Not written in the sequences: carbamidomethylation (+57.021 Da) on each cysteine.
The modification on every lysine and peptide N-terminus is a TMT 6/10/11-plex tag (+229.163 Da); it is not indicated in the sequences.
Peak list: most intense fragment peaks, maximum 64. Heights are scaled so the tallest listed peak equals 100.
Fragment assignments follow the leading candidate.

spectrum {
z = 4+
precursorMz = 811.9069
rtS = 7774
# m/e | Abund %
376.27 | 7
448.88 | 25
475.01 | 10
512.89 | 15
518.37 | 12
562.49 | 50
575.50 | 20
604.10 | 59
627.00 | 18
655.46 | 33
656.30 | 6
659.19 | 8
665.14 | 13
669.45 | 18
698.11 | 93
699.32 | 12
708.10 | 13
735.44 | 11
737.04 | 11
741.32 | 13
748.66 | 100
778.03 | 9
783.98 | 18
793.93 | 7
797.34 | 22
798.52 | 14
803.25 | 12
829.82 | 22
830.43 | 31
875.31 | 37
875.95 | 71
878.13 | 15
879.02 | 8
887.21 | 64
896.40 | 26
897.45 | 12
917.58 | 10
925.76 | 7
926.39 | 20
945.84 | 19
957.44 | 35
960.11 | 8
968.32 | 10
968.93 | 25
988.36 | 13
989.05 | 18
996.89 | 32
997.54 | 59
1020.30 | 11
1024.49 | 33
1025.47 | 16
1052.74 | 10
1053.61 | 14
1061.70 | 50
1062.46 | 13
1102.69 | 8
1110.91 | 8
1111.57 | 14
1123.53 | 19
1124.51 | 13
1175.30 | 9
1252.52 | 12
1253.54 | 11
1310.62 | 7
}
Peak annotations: 376.27 [y_1] | 475.01 [y_4++] | 518.37 [y_5++] | 562.49 [b_7++] | 575.50 [y_6++] | 604.10 [y_7++] | 655.46 [b_9++] | 659.19 [y_14-H2O+++] | 665.14 [y_14+++] | 669.45 [y_8++] | 698.11 [y_9++] | 741.32 [y_16+++] | 748.66 [y_10++] | 783.98 [y_17+++] | 793.93 [b_11++] | 797.34 [b_4] | 798.52 [b_4 isotope] | 830.43 [y_11++] | 875.31 [b_12++] | 887.21 [y_12++] | 896.40 [b_5] | 897.45 [b_5 isotope] | 926.39 [b_13++] | 968.93 [y_13++] | 996.89 [y_14++] | 1020.30 [b_15++] | 1024.49 [b_6] | 1025.47 [b_6 isotope] | 1061.70 [y_15++] | 1111.57 [y_16++] | 1123.53 [b_7] | 1124.51 [b_7 isotope] | 1175.30 [y_17++] | 1252.52 [b_8] | 1253.54 [b_8 isotope]
Assignment: FMCEVQVEGYNYTGMGNSTNKK
Match confidence: 99%
PTMs: only the fixed ones
Molecular formula: C132[13C]12H225N32[15N]3O43S3
Theoretical neutral mass: 3243.5971 Da
Error: +0.4 ppm
Species: Homo sapiens
Precursor neutral mass: 3243.598 Da
Order not fixed by the main ion series: F1-E4, T19-K21

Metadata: The specimen is from Homo sapiens. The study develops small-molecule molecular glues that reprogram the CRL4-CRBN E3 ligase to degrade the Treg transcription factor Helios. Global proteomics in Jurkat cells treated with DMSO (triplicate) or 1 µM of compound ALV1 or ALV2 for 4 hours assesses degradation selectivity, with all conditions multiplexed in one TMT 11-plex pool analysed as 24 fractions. The sample: run type: fraction series; strain: Jurkat; material: cells; health: T-cell acute lymphoblastic leukemia cell line; time: 4 hours; tmt channels: vehicle (DMSO) x3, ALV1 1 µM, ALV2 1 µM; fraction: 2. Enzyme used for proteolysis: trypsin. Instrument: Orbitrap Fusion Lumos, CID. Expect fragment mass errors of up to 0.5 m/z.